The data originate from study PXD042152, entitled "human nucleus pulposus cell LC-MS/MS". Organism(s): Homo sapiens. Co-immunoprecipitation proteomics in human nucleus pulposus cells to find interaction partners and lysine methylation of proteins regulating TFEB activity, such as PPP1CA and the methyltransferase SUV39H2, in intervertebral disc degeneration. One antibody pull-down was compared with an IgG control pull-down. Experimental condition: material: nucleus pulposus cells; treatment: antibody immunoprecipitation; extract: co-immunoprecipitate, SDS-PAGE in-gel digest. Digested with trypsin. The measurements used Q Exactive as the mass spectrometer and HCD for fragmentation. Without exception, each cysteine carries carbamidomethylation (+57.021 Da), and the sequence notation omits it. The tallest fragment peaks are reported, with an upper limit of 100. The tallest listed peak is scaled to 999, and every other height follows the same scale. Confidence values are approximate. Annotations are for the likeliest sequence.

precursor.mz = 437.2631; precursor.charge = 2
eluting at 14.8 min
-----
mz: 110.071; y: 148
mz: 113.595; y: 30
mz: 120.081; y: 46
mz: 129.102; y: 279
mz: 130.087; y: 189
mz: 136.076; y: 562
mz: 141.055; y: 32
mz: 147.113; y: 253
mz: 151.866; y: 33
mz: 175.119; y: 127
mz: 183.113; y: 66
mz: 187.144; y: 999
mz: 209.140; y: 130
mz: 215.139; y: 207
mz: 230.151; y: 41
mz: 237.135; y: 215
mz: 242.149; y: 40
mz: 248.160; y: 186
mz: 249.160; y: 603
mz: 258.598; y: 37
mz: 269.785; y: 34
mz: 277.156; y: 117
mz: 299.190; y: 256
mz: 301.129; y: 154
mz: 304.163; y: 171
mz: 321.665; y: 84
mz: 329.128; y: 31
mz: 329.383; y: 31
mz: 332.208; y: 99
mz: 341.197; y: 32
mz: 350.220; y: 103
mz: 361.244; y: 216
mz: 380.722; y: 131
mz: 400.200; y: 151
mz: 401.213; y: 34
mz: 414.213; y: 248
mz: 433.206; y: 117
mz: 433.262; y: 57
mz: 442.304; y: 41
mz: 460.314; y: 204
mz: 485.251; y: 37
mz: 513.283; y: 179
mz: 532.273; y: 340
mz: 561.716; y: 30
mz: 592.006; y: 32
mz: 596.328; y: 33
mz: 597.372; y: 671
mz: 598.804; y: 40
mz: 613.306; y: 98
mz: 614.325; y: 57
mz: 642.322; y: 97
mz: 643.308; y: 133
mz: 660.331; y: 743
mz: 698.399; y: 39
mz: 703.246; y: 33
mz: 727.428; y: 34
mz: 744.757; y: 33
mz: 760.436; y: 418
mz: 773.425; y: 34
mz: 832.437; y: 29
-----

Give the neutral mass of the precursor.
872.512 Da, where the mass equals 2 times (m/z − 1.00728).

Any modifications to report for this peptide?
No.

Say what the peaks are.
110.071 immonium H | 129.102 y(1)-H2O | 130.087 y(1)-NH3 | 136.076 immonium Y | 147.113 y(1) | 187.144 int LT-CO | 209.140 int HV-CO | 215.139 int LT | 230.151 y(2)-H2O | 237.135 int HV | 248.160 y(2) | 249.160 a(2) | 277.156 b(2) | 299.190 y(5)++ | 301.129 int YH | 350.220 int HVL | 361.244 y(3) | 380.722 y(6)++ | 400.200 int YHV | 414.213 b(3) | 442.304 y(4)-H2O | 460.314 y(4) | 513.283 b(4) | 597.372 y(5) | 760.436 y(6)

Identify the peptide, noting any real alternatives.
1. IYHVLTK	0.99

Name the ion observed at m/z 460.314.
m/z: 460.314 | Ion: y(4) | Description: the last 4 residues (VLTK), charge 1+

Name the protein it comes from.
Constitutive coactivator of PPAR-gamma-like protein 2 (FAM120C, Q9NX05), residues 624 to 630 (not unique: other genes encoding it, 1).

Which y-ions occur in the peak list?
y1, y2, y3, y4, y5 and y6.